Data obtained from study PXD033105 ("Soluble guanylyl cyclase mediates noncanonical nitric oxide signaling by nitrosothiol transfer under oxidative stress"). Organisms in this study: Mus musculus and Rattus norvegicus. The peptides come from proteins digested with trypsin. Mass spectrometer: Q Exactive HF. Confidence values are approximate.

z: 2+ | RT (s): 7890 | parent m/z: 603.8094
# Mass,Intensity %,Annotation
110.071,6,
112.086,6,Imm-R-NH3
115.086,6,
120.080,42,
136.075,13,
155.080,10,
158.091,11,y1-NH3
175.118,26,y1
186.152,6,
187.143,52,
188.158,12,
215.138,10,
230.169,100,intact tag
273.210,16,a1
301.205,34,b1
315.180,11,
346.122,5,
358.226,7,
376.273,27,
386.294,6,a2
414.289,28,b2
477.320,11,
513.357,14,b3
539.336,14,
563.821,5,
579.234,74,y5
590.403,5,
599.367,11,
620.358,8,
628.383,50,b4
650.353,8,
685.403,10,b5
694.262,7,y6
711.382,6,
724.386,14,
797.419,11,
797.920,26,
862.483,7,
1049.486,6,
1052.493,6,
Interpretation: [TMT6plex]-ALVDGPC[Methylthio]TR
Estimated confidence: very high
PTMs: a TMT 6/10/11-plex tag on the N-terminus and methylthio (MMTS) blocking on C7; Molecular formula: C47[13C]4H88N13[15N]O15S2; Mass error: -4.7 ppm; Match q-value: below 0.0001; Stretches of unproven order: P6-T8